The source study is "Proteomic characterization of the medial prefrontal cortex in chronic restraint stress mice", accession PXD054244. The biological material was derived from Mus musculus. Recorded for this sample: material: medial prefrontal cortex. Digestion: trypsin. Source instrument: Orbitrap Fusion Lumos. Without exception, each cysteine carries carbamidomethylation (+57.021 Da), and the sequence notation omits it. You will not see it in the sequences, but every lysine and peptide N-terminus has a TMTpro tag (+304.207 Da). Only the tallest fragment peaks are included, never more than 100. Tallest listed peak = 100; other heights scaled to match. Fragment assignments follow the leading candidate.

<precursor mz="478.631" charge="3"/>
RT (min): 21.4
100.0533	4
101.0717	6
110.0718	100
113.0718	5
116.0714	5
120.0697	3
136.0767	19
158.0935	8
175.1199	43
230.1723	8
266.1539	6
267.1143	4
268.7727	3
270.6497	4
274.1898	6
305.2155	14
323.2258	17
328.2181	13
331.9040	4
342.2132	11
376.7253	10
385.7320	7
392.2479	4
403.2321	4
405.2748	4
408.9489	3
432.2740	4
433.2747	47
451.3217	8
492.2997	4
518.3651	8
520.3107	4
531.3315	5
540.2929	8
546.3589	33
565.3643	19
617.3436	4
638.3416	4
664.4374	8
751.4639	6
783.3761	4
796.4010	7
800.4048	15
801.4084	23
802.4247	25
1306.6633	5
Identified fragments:
y1 +K 451.3217
y2 +N 565.3643
y3 +V 664.4374
y4 +S 751.4639
b1 +Q 433.2747
b2 +I 546.3589
b3²⁺ +H 342.2132
b4²⁺ +S 385.7320
y6-H2O²⁺ 492.2997
b4-H2O²⁺ 376.7253
a2 518.3651
immonium Q 101.0717
immonium H 110.0718
whole tag 305.2155
Putative IDs:
1. QIHSVNK (confident, 99%)
PTMs: only the fixed ones; Elemental formula: C51[13C]14H110N14[15N]4O17; Theoretical neutral mass: 1432.8647 Da; Cleavages seen: 6 of 6; Precursor neutral mass: 1432.871 Da